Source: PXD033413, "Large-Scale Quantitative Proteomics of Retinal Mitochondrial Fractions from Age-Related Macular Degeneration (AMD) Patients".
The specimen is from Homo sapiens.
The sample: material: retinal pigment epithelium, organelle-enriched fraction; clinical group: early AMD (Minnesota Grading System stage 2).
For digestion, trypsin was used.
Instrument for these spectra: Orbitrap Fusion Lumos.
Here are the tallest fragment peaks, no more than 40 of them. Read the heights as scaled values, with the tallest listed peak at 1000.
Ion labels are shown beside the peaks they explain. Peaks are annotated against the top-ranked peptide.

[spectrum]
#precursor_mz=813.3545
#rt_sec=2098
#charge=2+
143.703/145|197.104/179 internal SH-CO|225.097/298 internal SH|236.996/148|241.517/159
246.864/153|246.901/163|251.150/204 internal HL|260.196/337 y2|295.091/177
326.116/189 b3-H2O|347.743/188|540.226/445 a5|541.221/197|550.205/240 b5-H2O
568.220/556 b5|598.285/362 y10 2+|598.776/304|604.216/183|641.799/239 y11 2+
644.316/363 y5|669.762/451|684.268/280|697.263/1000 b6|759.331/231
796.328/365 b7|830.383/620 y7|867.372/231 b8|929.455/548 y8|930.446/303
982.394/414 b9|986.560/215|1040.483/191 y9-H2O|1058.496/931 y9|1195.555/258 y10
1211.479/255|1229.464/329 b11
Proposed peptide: C[Pyro-carbamidomethyl]TVSHEVADC[Carbamidomethyl]SHLK
Reliability: 70%
Not ruled out: something unlisted (30%)